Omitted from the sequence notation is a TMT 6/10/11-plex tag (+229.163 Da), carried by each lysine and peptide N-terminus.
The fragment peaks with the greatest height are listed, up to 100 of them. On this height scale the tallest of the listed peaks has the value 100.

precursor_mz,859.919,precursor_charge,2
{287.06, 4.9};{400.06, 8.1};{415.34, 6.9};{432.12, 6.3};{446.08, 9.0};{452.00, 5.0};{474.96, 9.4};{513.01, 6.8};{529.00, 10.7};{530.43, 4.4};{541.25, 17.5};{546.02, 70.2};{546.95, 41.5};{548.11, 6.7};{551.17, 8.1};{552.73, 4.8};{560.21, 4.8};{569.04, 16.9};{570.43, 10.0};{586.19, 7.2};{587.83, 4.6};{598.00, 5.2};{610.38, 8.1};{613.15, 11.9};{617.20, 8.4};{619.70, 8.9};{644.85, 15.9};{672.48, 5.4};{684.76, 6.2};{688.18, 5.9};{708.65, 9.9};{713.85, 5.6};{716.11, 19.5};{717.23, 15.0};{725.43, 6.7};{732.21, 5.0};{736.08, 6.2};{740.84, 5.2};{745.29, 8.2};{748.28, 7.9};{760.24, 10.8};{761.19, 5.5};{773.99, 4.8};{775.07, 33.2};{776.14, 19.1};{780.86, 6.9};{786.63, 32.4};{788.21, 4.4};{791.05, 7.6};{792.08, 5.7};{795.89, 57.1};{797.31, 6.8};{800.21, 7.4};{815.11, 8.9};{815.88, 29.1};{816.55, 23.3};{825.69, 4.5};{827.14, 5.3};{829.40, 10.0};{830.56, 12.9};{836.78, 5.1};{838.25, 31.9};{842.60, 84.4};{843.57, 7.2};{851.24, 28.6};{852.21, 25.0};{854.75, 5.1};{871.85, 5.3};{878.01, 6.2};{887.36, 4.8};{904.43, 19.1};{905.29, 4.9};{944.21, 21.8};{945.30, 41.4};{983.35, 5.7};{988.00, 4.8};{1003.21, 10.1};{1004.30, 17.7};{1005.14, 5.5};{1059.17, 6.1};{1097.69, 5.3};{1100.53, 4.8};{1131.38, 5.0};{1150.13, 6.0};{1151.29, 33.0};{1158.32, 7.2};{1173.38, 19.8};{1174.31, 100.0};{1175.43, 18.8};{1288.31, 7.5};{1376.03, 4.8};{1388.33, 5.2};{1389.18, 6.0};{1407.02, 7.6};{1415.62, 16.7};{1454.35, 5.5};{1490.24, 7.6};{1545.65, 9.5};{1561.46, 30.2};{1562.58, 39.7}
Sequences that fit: {"TTHFVEGGDAGNRE": "99%"}
Mods: only the fixed ones
Chemical formula: C69[13C]4H112N21[15N]O26
Calculated mass: 1717.8223 Da
Bonds covered: 10 of 13
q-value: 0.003
Protein match: Large ribosomal subunit protein uL30 (RPL7, P18124)
Organism: Homo sapiens
Residues whose order the peaks leave open: G7-D9, G11-N12
Annotated peaks:
474.96	y4
546.02	y5
775.07	y8
1003.21	y10
1388.33	y13
432.12	b2
569.04	b3
716.11	b4
815.11	b5
944.21	b6
1173.38	b9
1415.62	b12
786.63	b13++
400.06	y3-H2O
529.00	y5-NH3
551.17	b3-H2O
797.31	b5-H2O
983.35	b7-H2O
541.25	a3
688.18	a4
776.14	y8 isotope

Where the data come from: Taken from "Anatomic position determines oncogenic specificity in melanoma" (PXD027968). Sample origin: Homo sapiens. Conditions of this sample: strain: WM3918; material: melanoma cells; genotype: CRKL overexpression; extract: anti-V5 immunoprecipitation; multiplexed groups: V5-tagged CRKL bait (6 replicates) and untagged CRKL control (5 replicates). Digestion enzyme: trypsin. Fragmentation: CID; instrument: Orbitrap Fusion Lumos. Expect fragment mass errors of up to 0.5 m/z.